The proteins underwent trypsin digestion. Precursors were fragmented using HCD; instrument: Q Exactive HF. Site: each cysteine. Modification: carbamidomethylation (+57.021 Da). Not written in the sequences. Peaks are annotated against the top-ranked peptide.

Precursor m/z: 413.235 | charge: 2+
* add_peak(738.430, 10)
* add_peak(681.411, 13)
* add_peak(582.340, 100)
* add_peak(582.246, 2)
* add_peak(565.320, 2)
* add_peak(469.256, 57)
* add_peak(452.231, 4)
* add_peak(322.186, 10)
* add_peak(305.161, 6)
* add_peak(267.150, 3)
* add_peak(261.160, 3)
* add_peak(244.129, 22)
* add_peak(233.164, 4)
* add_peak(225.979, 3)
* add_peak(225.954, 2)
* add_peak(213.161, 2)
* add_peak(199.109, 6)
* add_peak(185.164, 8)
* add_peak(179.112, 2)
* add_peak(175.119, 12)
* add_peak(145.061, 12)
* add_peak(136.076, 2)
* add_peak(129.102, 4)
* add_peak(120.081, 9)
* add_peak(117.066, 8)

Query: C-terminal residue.
Residue: arginine (R).

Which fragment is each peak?
175.119 = y1 +R, 322.186 = y2 +F, 469.256 = y3 +F, 582.340 = y4 +I, 681.411 = y5 +V, 738.430 = y6 +G, 145.061 = b2 +SG, 244.129 = b3 +V, 305.161 = y2-NH3, 452.231 = y3-NH3, 117.066 = a2, 185.164 = int VI-CO, 213.161 = int VI, 233.164 = int IF-CO, 261.160 = int IF, 120.081 = imm(F)

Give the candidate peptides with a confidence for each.
SGVIFFR (prob. 99%)

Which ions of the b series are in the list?
b2 and b3.

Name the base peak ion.
That peak, m/z 582.340, is y4: the last 4 residues (IFFR), charge 1+.

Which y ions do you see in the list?
y1, y2, y3, y4, y5 and y6.